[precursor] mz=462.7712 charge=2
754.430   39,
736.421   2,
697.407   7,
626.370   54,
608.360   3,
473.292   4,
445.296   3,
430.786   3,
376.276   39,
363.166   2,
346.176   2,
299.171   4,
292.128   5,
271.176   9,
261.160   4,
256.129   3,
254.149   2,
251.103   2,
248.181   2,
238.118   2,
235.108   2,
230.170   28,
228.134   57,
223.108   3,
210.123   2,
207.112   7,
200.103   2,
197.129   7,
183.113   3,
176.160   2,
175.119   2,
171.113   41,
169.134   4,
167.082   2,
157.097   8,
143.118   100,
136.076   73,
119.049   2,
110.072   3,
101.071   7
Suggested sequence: AVGAYSK[+229.1629]
Conf.: 85%
Mods: a TMT 6/10/11-plex tag on K7; Elemental formula: C39[13C]4H70N9[15N]O12; Calculated monoisotopic mass: 923.5279 Da; Error: -0.1 ppm; Explained intensity: 90%; Bonds covered: 4 of 6; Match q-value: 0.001; From protein: Protease 1 (P15636); Taxon: Achromobacter lyticus; Precursor neutral mass: 923.528 Da
Fragment ions: 136.08 immonium Y; 143.12 a2; 157.10 int(VG); 171.11 b2; 207.11 int(AY-CO); 210.12 b3-H2O; 223.11 int(YS-CO); 228.13 b3; 230.17 intact tag; 235.11 int(AY); 251.10 int(YS); 271.18 a4; 292.13 int(GAY); 299.17 b4; 376.28 y1; 445.30 y2-H2O; 608.36 y3-H2O; 626.37 y3; 697.41 y4; 736.42 y5-H2O; 754.43 y5

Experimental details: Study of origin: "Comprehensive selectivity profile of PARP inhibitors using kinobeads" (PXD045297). Origin (species): Homo sapiens. Sample details: material: lysate mix of HEK293, K-562, HepG2 cells and placenta; method: kinobeads pull-down, TMT labelled. Proteins were cut into peptides with trypsin.